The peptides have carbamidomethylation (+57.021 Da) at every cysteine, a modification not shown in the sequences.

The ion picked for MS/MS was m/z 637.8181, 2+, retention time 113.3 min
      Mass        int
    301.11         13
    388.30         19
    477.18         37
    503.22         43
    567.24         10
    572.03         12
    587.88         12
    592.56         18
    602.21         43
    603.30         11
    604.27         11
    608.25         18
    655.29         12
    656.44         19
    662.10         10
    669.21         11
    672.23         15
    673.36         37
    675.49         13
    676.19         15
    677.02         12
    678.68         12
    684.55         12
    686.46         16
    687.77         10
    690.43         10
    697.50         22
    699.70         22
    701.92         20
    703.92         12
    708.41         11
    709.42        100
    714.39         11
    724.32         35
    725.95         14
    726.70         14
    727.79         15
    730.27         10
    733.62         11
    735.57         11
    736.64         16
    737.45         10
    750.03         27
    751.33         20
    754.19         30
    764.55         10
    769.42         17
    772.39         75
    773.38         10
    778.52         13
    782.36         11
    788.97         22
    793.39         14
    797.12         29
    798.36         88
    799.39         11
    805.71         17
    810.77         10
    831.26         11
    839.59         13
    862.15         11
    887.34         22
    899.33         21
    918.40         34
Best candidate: DIFTPVVDSPAN, 99%
Precursor error: +2.0 ppm; Intensity explained: 33%; Protein: DNA-directed RNA polymerase I subunit rpa1 (rpa1, P15398); Location: 1678-1689; Species: Schizosaccharomyces pombe; Order not shown by the fragments: D1-F3, P5-V6, P10-N12
Assigned peaks:
m/z 301.11: y3
m/z 477.18: b4
m/z 503.22: y5
m/z 602.21: y6
m/z 603.30: y6 isotope
m/z 655.29: b6-H2O
m/z 673.36: b6
m/z 772.39: b7
m/z 773.38: b7 isotope
m/z 798.36: y8
m/z 799.39: y8 isotope
m/z 887.34: b8
m/z 899.33: y9

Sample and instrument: Source species: Schizosaccharomyces pombe OY26. The peptides come from proteins digested with Asp-N. Acquisition details: instrument LTQ Orbitrap Elite, fragmentation CID. MS2 resolution: low (0.5 m/z tolerance).